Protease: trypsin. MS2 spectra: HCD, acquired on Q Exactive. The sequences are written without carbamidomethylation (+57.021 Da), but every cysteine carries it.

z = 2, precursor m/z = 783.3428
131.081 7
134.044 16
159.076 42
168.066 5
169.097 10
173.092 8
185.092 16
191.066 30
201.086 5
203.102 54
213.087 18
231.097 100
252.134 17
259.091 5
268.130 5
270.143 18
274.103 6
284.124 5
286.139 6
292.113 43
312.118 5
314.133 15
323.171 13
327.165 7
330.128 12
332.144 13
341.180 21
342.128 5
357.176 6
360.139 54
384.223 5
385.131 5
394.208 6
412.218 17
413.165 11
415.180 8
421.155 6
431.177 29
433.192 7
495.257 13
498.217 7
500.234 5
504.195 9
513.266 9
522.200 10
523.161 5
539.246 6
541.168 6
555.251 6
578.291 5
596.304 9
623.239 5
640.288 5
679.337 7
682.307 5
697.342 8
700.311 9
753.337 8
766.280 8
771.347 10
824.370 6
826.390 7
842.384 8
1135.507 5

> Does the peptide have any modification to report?
Modifications to report: none.

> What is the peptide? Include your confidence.
  TEEAPATAATTTETGD	very high

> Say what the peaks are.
{"TG-CO internal": 131.08, "y1": 134.04, "TG internal": 159.08, "AP internal": 169.10, "AT internal": 173.09, "y2": 191.07, "EA internal": 201.09, "a2": 203.10, "b2-H2O": 213.09, "b2": 231.10, "PAT-H2O internal": 252.13, "EE internal": 259.09, "PAT internal": 270.14, "y3-H2O": 274.10, "y3": 292.11, "EEA-H2O internal": 312.12, "EEA internal": 330.13, "a3": 332.14, "APAT internal": 341.18, "b3-H2O": 342.13, "b3": 360.14, "PATAA internal": 412.22, "b4-H2O": 413.17, "y4": 421.16, "b4": 431.18, "TTTE internal": 433.19, "y5-H2O": 504.20, "PATAAT internal": 513.27, "y5": 522.20, "b7-H2O": 682.31, "b7": 700.31, "b8-H2O": 753.34, "b8": 771.35, "b9-H2O": 824.37, "b9": 842.38, "y12": 1135.51}

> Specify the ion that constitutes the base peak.
Peak m/z 231.097 -> b2: the first 2 residues (TE), charge 1+.